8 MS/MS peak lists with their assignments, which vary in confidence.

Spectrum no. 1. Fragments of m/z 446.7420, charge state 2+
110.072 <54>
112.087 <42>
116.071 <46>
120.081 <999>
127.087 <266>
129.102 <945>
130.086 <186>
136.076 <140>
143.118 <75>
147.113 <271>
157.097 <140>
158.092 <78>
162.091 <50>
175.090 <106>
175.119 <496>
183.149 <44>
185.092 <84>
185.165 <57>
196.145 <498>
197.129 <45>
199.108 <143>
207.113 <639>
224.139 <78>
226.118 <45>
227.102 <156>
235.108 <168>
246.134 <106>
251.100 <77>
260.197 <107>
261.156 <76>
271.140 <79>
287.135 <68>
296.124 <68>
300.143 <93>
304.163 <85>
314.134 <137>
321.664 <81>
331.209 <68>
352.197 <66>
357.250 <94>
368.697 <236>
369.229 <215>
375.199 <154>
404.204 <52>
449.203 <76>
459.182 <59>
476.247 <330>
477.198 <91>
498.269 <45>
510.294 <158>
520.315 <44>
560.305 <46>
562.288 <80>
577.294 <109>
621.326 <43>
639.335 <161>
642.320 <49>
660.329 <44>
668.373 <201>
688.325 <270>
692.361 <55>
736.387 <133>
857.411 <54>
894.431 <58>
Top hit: GVPESYLK
Confidence in the match: fairly confident
Other contenders: none found
Fragment ions:
ion	m/z
a2	129.102
y1-NH3	130.086
imm. Y	136.076
y1	147.113
b2	157.097
y2	260.197
internal PES-H2O	296.124
internal PES	314.134
y6++	368.697
internal PESY	477.198
y4	510.294
y5-H2O	621.326
y5	639.335
y6	736.387

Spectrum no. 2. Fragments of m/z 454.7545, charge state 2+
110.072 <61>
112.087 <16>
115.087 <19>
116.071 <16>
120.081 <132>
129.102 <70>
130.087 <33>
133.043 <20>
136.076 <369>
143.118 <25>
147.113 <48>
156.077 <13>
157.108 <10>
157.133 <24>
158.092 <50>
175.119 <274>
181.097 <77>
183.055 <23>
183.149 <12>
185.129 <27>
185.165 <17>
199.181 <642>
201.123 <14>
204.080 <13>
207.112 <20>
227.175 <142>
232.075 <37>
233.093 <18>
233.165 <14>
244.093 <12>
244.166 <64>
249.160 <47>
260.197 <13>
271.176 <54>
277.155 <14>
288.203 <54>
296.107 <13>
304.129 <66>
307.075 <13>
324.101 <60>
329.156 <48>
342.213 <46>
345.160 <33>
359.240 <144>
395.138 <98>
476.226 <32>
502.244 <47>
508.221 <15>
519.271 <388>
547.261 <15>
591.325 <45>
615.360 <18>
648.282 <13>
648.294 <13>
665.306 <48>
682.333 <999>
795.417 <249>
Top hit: LLYC[Carbamidomethyl]ALR
Confidence in the match: confident
Other contenders: none found
Fragment ions:
ion	m/z
imm. R-NH3	112.087
imm. C(cam)	133.043
imm. Y	136.076
y1-H2O	157.108
internal AL-CO	157.133
y1-NH3	158.092
y1	175.119
internal AL	185.129
a2	199.181
internal C[Carbamidomethyl]A-CO	204.080
b2	227.175
internal C[Carbamidomethyl]A	232.075
internal LY-CO	249.160
y2-NH3	271.176
internal LY	277.155
y2	288.203
internal YC[Carbamidomethyl]-CO	296.107
internal YC[Carbamidomethyl]	324.101
y3-NH3	342.213
internal C[Carbamidomethyl]AL	345.160
y3	359.240
internal YC[Carbamidomethyl]A	395.138
y4-NH3	502.244
internal LYC[Carbamidomethyl]A	508.221
y4	519.271
y5-NH3	665.306
y5	682.333
y6	795.417

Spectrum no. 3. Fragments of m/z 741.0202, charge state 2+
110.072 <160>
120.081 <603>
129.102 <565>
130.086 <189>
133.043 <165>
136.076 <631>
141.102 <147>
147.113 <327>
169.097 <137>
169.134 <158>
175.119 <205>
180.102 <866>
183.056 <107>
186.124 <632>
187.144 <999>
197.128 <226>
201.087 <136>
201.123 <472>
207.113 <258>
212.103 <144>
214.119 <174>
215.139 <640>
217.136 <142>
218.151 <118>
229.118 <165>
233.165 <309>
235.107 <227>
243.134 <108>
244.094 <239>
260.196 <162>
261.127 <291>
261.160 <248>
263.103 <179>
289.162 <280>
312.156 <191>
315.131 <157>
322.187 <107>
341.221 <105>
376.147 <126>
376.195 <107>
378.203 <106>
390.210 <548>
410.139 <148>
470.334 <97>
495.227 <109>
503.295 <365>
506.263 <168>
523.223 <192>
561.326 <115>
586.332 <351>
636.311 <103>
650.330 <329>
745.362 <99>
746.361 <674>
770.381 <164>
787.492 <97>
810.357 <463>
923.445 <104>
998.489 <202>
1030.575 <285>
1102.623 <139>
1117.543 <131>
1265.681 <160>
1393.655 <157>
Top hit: no peptide assigned

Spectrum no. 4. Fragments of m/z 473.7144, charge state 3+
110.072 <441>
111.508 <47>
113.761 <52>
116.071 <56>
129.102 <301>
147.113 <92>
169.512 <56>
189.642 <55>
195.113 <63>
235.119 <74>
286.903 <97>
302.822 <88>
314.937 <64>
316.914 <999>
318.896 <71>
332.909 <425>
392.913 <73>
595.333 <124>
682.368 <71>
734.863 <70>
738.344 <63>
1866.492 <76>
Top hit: no reliable match

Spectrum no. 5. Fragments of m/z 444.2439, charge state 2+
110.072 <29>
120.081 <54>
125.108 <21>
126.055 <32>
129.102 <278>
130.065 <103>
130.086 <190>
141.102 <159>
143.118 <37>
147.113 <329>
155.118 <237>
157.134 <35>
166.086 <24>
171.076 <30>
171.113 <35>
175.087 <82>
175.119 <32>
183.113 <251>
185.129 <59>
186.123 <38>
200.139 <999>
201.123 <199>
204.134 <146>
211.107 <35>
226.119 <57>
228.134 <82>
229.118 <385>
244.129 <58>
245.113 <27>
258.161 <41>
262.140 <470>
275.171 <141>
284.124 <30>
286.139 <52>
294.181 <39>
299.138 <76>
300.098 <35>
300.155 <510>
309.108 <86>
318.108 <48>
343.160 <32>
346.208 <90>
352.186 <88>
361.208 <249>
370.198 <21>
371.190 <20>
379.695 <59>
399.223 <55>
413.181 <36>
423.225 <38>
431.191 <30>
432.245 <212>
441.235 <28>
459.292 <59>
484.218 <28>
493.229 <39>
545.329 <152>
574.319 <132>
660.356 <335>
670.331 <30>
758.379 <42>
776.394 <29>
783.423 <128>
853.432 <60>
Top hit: NIDLAVDK
Confidence in the match: fairly confident
Other contenders: none found
Fragment ions:
ion	m/z
y1-H2O	129.102
y1-NH3	130.086
internal AV-CO	143.118
y1	147.113
internal LA-CO	157.134
internal AV	171.113
internal LA	185.129
a2	200.139
internal ID-CO	201.123
b2-NH3	211.107
b2	228.134
internal ID	229.118
y2-H2O	244.129
y2-NH3	245.113
y2	262.140
internal AVD	286.139
internal DLA	300.155
b3	343.160
y3	361.208
internal DLAV	399.223
y4	432.245
y5	545.329
y6	660.356

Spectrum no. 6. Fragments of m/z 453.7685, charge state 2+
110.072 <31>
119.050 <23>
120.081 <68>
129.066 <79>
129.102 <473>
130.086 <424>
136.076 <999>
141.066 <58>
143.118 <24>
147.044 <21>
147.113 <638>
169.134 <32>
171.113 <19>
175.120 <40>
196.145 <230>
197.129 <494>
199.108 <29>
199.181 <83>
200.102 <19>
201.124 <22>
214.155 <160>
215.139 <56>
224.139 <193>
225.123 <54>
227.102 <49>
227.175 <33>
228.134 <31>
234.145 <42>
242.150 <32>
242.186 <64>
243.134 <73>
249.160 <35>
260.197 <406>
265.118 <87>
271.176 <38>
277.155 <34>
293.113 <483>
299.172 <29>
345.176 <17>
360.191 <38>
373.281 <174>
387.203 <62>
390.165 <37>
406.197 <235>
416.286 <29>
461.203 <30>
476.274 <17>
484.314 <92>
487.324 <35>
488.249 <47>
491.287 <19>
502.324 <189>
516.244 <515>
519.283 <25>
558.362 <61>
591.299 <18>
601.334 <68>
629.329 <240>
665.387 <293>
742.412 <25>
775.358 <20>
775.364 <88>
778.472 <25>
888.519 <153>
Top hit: QLYEIIK
Confidence in the match: confident
Other contenders: none found
Fragment ions:
ion	m/z
y1-H2O	129.102
y1-NH3	130.086
imm. Y	136.076
y1	147.113
internal II-CO	199.181
a2	214.155
internal EI-CO	215.139
b2-H2O	224.139
b2-NH3	225.123
internal II	227.175
b2	242.150
y2-H2O	242.186
internal EI	243.134
internal LY-CO	249.160
y2	260.197
internal YE-CO	265.118
internal LY	277.155
internal YE	293.113
y3	373.281
b3-H2O	387.203
internal LYE	406.197
y4-H2O	484.314
y4	502.324
b4-H2O	516.244
internal LYEI	519.283
b5-H2O	629.329
y5	665.387
b6-H2O	742.412
y6	778.472

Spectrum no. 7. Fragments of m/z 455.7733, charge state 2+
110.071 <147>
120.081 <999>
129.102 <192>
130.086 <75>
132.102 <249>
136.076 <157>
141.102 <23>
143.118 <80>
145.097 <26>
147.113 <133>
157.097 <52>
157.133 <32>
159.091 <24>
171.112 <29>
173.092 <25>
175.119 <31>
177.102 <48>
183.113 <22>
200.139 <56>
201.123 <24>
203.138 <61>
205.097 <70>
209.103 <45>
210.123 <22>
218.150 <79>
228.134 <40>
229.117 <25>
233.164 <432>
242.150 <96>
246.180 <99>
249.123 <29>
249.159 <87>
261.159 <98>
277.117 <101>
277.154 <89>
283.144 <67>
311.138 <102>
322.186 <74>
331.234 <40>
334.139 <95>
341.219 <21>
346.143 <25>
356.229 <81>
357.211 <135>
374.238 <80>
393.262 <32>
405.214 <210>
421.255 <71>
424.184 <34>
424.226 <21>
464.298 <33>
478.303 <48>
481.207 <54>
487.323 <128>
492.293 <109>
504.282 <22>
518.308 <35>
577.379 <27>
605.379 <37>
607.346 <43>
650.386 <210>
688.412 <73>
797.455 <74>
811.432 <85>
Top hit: LFYLQVK
Confidence in the match: fairly confident
Other contenders: IFYIQVK (doubtful)
The I/L forms fit the peaks equally well.
Fragment ions (top candidate):
ion	m/z
imm. F	120.081
y1-H2O	129.102
y1-NH3	130.086
imm. Y	136.076
y1	147.113
internal QV-CO	200.139
internal QV	228.134
a2	233.164
internal LQ	242.150
y2	246.180
internal YL-CO	249.159
b2	261.159
internal YL	277.154
internal FY-CO	283.144
internal FY	311.138
internal LQV	341.219
y3-H2O	356.229
y3-NH3	357.211
y3	374.238
internal YLQ	405.214
b3	424.226
y4	487.323
internal YLQV	504.282
y5	650.386
y6	797.455

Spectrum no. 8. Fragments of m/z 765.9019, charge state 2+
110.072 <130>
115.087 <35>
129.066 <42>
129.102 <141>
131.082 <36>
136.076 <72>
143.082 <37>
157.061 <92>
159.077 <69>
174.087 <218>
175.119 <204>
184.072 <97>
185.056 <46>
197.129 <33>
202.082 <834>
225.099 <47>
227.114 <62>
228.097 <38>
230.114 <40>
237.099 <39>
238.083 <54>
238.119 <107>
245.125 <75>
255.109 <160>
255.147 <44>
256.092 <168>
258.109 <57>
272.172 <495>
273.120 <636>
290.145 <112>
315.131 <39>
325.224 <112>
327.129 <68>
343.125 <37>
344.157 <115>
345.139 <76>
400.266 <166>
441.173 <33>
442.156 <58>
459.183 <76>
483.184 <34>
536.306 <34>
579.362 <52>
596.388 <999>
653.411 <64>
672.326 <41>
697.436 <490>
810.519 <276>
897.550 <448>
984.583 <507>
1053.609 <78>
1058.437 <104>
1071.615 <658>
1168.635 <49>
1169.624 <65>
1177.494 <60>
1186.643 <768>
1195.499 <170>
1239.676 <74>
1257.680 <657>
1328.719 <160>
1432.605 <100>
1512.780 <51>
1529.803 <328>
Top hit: NSAADSSSLTPVKPR selected as M+1
Confidence in the match: fairly confident
Other contenders: none found
Fragment ions:
ion	m/z
internal AA-CO	115.087
internal SA-CO	131.082
internal AA	143.082
internal SA	159.077
a2	174.087
y1	175.119
b2-H2O	184.072
b2-NH3	185.056
internal PV	197.129
b2	202.082
internal SAA	230.114
a3	245.125
b3-H2O	255.109
y2-NH3	255.147
b3-NH3	256.092
internal AAD	258.109
y2	272.172
b3	273.120
internal PVK	325.224
b4-NH3	327.129
b4	344.157
internal SAAD	345.139
y3	400.266
b5-H2O	441.173
b5-NH3	442.156
b5	459.183
y5-NH3	579.362
y5	596.388
y6	697.436
y7	810.519
y8	897.550
y9	984.583
y10-H2O	1053.609
y10	1071.615
y11-H2O	1168.635
y11-NH3	1169.624
y11	1186.643
y12-H2O	1239.676
y12	1257.680
y13	1328.719

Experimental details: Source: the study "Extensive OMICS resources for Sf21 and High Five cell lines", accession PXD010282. The study's record names Spodoptera frugiperda and Trichoplusia ni. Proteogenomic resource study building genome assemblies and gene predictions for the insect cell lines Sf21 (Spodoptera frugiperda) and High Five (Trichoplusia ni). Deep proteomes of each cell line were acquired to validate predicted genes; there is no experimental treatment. Protease used: trypsin. Multiply charged fragments may be listed at their singly charged m/z, since the data were charge-deconvoluted.